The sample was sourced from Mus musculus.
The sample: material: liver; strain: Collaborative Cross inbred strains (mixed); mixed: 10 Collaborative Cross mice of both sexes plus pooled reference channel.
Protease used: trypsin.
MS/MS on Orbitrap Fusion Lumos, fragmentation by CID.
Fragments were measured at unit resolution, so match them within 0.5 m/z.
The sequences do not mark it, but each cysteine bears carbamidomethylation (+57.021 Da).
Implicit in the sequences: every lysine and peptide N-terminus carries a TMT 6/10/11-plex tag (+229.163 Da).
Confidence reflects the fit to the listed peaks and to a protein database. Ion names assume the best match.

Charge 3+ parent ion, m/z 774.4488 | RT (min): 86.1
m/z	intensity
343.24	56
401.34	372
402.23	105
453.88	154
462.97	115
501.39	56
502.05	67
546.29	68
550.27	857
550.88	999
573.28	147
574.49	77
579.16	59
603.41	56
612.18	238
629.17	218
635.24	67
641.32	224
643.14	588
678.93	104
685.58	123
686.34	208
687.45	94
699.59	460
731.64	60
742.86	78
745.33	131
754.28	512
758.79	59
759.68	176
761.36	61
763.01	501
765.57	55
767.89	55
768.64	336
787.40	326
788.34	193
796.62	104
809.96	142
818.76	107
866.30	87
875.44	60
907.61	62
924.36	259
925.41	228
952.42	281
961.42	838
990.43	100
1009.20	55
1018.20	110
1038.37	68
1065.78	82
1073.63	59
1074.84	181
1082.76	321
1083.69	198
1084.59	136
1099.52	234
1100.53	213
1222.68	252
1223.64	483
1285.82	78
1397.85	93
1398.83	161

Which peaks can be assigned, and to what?
401.34 y3, 573.28 y5, 686.34 y6, 787.40 y7, 924.36 y8, 462.97 y8²⁺, 1222.68 y11, 612.18 y11²⁺, 990.43 y18²⁺, 343.24 b1, 1099.52 b8, 550.27 b8²⁺, 579.16 b9²⁺, 643.14 b10²⁺, 1397.85 b11, 699.59 b11²⁺, 767.89 b12²⁺, 818.76 b13²⁺, 875.44 b14²⁺, 961.42 b16²⁺, 641.32 b16³⁺, 678.93 b17³⁺, 758.79 b12-H2O²⁺, 952.42 b16-NH3²⁺ or b16-H2O²⁺, 768.64 precursor-H2O³⁺, 402.23 y3+i, 687.45 y6+i, 788.34 y7+i

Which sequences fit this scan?
LFRPVAADGQLHTLGDLLR
Estimated confidence: secure, 99%

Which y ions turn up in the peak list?
y3, y5, y6, y7, y8, y11 and y18.

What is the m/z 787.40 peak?
At m/z 787.40 the ion is y7, which denotes the last 7 residues (TLGDLLR), charge 1+.

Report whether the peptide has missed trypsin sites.
Zero missed sites.

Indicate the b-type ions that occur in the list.
b1, b8, b9, b10, b11, b12, b13, b14, b16 and b17.